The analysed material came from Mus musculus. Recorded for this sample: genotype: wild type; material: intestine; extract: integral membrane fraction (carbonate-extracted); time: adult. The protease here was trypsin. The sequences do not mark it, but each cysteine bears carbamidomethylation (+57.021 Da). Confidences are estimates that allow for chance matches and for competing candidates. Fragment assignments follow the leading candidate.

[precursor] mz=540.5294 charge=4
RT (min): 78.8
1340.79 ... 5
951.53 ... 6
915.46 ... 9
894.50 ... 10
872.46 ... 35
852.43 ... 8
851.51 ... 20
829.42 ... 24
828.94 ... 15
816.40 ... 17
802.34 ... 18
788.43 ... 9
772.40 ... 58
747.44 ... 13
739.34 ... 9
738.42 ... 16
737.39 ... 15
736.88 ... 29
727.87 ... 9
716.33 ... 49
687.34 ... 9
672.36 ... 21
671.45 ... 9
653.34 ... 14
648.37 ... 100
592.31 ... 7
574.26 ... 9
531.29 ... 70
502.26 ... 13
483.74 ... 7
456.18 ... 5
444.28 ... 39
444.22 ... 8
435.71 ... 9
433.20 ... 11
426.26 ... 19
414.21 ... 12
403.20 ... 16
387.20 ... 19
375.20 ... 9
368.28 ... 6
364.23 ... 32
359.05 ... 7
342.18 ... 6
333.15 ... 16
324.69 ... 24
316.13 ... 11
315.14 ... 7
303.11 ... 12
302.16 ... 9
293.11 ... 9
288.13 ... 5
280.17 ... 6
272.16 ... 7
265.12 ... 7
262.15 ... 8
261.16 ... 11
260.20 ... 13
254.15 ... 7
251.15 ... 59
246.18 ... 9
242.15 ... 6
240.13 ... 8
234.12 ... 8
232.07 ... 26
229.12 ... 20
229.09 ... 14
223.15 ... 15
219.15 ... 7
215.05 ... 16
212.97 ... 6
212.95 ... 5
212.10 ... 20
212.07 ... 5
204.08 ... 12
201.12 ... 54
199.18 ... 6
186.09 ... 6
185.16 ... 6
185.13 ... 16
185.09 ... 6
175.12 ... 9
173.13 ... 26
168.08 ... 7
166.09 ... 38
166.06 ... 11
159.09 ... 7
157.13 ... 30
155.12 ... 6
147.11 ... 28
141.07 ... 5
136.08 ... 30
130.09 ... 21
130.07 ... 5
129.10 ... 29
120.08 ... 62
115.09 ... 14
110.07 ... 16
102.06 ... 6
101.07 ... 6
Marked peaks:
- y1 +K, 147.11
- y2 +I, 260.20
- y4 +PS, 444.28
- y6 +KV, 671.45
- y12^2+, 672.36
- y13^2+ +E, 736.88
- y14^2+ +A, 772.40
- y15^2+ +I, 828.94
- y16^2+ +S, 872.46
- b2 +AC, 232.07
- b3 +A, 303.11
- y1-H2O, 129.10
- y1-NH3, 130.09
- y13-H2O^2+, 727.87
- a2, 204.08
- internal ALS-H2O, 254.15
- internal ALS, 272.16
- imm E, 102.06
Best candidate: ACALSIAESCRPGDKVPSIK - very high
PTMs: only the fixed ones | Chemical formula: C90H155N27O30S2 | Share of listed intensity explained: 23% | Bond coverage: 11 of 19 | Species: Mus musculus
Probably mixed in: LHIPWGDNK (2+, m/z 540.29): b2 251.15, y2 261.16, b3 364.23, y4 433.20, y6 716.33, y7 829.42